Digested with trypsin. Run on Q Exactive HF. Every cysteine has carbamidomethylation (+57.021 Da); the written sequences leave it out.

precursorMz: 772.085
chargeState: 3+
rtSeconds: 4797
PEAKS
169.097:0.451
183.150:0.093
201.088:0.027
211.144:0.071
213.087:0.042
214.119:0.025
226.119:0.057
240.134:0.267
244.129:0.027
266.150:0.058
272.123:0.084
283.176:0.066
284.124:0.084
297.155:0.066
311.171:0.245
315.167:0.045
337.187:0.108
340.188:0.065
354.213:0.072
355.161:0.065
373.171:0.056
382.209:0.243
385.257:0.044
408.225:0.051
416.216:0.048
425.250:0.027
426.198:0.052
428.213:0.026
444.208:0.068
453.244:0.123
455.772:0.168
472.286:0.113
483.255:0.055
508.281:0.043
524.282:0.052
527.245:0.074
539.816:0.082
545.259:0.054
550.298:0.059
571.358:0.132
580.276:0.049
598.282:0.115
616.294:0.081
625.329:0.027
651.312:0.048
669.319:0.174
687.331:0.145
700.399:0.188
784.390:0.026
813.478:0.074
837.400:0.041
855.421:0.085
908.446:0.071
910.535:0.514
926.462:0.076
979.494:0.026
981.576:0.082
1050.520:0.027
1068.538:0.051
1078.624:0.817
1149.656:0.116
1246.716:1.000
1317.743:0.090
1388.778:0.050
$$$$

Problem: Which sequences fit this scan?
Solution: AAETATAAPAAAAPAPAPLEVSPLR
Confidence: 0.99
Other contenders: none close

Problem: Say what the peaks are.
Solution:
385.257: y3
472.286: y4
571.358: y5
700.399: y6
813.478: y7
910.535: y8
455.772: y8++
981.576: y9
1078.624: y10
539.816: y10++
1149.656: y11
1246.716: y12
1317.743: y13
1388.778: y14
272.123: b3
373.171: b4
444.208: b5
545.259: b6
616.294: b7
687.331: b8
784.390: b9
855.421: b10
926.462: b11
1068.538: b13
355.161: b4-H2O
426.198: b5-H2O
527.245: b6-H2O
598.282: b7-H2O
669.319: b8-H2O
837.400: b10-H2O
908.446: b11-H2O
979.494: b12-H2O
1050.520: b13-H2O
244.129: a3
416.216: a5
169.097: AP internal
183.150: PL-CO internal
201.088: AE internal
211.144: PL internal
214.119: AAA internal
240.134: AAP internal
266.150: PAP internal
311.171: AAPA internal
315.167: ATAA internal
337.187: APAP internal
340.188: PLE internal
382.209: PAAAA internal

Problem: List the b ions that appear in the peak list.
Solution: b3, b4, b5, b6, b7, b8, b9, b10, b11 and b13.

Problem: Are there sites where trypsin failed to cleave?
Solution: No missed cleavages.

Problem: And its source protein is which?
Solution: Dihydrolipoamide acetyltransferase component of pyruvate dehydrogenase complex (MLI01_19820, A0A4Y4BAF7, Microbacterium maritypicum), residues 329 to 353 (other genes whose proteins hold it: 1).